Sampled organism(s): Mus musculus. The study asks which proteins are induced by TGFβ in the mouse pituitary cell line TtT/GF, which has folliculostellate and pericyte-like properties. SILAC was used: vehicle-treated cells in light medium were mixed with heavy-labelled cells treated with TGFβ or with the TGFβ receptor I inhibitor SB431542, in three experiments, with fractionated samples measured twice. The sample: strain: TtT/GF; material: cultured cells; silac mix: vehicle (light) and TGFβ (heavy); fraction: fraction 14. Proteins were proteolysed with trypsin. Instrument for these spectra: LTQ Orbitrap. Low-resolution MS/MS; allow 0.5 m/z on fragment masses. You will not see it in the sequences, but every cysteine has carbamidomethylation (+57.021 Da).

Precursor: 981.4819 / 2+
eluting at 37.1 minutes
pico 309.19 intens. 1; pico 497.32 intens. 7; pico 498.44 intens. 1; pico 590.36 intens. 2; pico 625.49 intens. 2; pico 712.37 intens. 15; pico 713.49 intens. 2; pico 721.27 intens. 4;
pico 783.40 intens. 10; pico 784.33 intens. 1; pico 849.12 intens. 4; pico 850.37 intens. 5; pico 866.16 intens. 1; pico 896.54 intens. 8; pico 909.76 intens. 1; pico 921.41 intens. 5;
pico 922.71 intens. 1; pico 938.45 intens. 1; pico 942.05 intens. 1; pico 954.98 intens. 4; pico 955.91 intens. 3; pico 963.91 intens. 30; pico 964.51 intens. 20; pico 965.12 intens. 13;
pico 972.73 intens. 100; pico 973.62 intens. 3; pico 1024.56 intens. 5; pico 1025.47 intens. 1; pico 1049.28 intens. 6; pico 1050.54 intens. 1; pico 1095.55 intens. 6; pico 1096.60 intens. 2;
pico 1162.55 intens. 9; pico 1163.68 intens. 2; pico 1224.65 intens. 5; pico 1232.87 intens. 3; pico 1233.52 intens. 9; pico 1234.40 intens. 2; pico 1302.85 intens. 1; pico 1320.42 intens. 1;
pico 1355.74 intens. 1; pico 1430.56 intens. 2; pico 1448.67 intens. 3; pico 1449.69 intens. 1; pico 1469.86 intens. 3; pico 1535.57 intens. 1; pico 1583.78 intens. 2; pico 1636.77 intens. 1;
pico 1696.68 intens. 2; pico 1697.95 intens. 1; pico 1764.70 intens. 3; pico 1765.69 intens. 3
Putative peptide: QHLNNMEAQLASQSTQR(+6.02)
Certainty: 99%
PTMs: a heavy SILAC label on R17
Chemical formula: C72[13C]6H130N28O29S
Theoretical neutral mass: 1960.9481 Da
Matched intensity: 69%
Backbone bonds with an ion: 12 of 16
Organism: Mus musculus
Precursor neutral mass: 1960.949 Da
Explained peaks: y2 = 309.19, y4 = 497.32, y4 13C = 498.44, y5 = 625.49, y6 = 712.37, y6 13C = 713.49, b6-NH3 = 721.27, y7 = 783.40, y7 13C = 784.33, y15++ = 849.12, b7-NH3 = 850.37, y8 = 896.54, b8-NH3 = 921.41, b8 = 938.45, prec-H2O++ = 972.73, y9 = 1024.56, y9 13C = 1025.47, y10 = 1095.55, y10 13C = 1096.60, b10-NH3 = 1162.55, b10-NH3 13C = 1163.68, y11 = 1224.65, b11-NH3 = 1233.52, b11-NH3 13C = 1234.40, b13-NH3 = 1448.67, b13-NH3 13C = 1449.69, y13 = 1469.86, y14 = 1583.78, b15-NH3 = 1636.77, b16-NH3 = 1764.70, b16-NH3 13C = 1765.69